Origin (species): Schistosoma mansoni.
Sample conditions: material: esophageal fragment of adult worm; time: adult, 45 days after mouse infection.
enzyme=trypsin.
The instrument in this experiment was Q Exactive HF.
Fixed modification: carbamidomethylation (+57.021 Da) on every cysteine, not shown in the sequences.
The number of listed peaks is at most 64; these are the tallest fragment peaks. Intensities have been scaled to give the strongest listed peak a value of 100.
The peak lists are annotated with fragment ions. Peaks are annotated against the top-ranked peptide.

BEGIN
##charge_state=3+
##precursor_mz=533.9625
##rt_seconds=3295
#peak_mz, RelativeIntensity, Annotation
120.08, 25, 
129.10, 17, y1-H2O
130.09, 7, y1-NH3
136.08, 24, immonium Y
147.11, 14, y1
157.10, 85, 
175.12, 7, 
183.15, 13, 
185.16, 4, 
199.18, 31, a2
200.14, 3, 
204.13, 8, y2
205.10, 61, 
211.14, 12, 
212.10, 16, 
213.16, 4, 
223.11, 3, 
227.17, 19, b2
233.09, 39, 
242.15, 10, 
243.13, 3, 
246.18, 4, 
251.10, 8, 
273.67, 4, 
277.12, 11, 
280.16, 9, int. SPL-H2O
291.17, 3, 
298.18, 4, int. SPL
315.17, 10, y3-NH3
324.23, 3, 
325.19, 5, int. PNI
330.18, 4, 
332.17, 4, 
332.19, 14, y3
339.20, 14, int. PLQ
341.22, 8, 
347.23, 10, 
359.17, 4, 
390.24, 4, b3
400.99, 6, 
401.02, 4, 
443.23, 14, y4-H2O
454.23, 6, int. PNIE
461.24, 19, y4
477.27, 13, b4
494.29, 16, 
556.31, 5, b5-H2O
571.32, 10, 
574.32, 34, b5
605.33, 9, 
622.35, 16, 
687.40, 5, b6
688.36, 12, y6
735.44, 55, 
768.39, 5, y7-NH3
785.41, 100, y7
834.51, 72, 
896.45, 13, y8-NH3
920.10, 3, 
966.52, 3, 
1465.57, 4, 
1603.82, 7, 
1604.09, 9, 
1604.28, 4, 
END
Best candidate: LLYSPLQPNIEQGK
Match probability: 99%
Mods: none
Formula: C73H118N18O22
Bonds covered: 11 of 13
Observed mass: 1598.866 Da
Likely co-fragmented peptide: TMVLQFTVK/2 at m/z 533.80, with b2 (233.09), y2 (246.18), y3 (347.23), y4 (494.29), y5 (622.35), y6 (735.44), y7 (834.51)